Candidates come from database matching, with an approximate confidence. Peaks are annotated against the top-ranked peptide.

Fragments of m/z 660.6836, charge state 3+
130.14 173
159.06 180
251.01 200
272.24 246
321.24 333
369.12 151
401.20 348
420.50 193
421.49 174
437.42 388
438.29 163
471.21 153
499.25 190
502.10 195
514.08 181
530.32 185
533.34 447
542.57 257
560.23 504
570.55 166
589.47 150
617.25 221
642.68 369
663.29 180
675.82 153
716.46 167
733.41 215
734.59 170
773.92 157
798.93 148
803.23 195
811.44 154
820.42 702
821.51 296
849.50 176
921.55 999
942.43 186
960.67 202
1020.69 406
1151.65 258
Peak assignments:
- y3, 321.24
- y4, 420.50
- y5, 533.34
- y7, 733.41
- y8, 820.42
- y9, 921.55
- y10, 1020.69
- y11, 1151.65
- b4, 542.57
- b6, 716.46
- b8, 960.67
- b9++, 530.32
- y1-NH3, 130.14
- b7-H2O, 811.44
- b8-H2O, 942.43
- a2, 272.24
- a3, 401.20
- imm W, 159.06
- y8 isotope, 821.51
Assignment: WLELSSLMVTSAELVSSK, secure
Modified residues: none
Calculated monoisotopic mass: 1979.0285 Da
Mass error: +0.2 ppm
Intensity explained: 58%
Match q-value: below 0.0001
Order not shown by the fragments: W1-L4, A12-E13, S16-K18

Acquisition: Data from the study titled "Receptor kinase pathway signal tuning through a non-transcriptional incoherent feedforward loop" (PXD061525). Species sampled: Arabidopsis thaliana. Conditions of this sample: treatment: CLE45 peptide; material: roots; dose: 20 nM; time: 3 h treatment; extract: anti-GFP immunoprecipitate, gel lane 15-250 kDa. Protease: trypsin. Analysis was carried out on Orbitrap Fusion. Fragment tolerance: 0.5 m/z.